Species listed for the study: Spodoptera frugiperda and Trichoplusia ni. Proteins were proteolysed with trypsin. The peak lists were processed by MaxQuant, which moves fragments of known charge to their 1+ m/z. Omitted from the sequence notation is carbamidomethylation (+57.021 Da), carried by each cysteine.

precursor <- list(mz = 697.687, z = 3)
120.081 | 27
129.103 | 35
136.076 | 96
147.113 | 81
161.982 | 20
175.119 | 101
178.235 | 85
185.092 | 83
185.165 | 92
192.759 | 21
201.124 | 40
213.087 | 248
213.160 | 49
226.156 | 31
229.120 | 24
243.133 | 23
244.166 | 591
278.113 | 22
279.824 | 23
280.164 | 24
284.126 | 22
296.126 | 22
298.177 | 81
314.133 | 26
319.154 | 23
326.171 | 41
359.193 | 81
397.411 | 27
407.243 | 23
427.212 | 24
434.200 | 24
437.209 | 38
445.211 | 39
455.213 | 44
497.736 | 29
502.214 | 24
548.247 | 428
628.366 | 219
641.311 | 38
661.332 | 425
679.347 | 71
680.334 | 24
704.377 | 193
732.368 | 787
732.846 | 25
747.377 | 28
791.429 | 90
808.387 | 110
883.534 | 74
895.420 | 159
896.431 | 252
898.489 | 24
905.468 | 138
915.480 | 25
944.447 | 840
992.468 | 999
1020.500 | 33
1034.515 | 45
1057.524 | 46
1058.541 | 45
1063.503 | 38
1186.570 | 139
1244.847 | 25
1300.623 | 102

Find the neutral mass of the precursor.
In daltons, 2090.039, from (m/z − 1.00728) × 3.

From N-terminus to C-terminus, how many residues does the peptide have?
The peptide has 18 residues.

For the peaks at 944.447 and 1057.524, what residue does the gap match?
Observed difference: 113.077. Matching residue: leucine or isoleucine (L/I). Residue mass: 113.084.

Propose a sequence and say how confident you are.
REFDIAPDIENYGVIDPK (99%)

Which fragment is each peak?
{"y1": 147.113, "y2": 244.166, "y3": 359.193, "y6": 628.366, "y7": 791.429, "y8": 905.468, "y9": 1034.515, "y12(2+)": 680.334, "b4": 548.247, "b5": 661.332, "b6": 732.368, "b8": 944.447, "b9": 1057.524, "b10": 1186.570, "b11": 1300.623, "y1-H2O": 129.103, "y2-H2O": 226.156, "a6": 704.377, "int PD-CO": 185.092, "int VI-CO": 185.165, "int DI-CO": 201.124, "int PD": 213.087, "int VI": 213.160, "int DI": 229.120, "int IE": 243.133, "int NY": 278.113, "int APD": 284.126, "int PDI": 326.171, "int NYGV": 434.200, "int PDIE": 455.213, "immonium F": 120.081, "immonium Y": 136.076}

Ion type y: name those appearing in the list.
y1, y2, y3, y6, y7, y8, y9 and y12.

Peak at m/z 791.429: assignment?
The ion y7 gives the peak at m/z 791.429; it corresponds to the last 7 residues (YGVIDPK), charge 1+.

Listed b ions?
b4, b5, b6, b8, b9, b10 and b11.

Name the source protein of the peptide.
Kinesin-like protein KIF18A isoform X1 (LOC113495263, A0A7E5VN02, Trichoplusia ni), residues 731 to 748.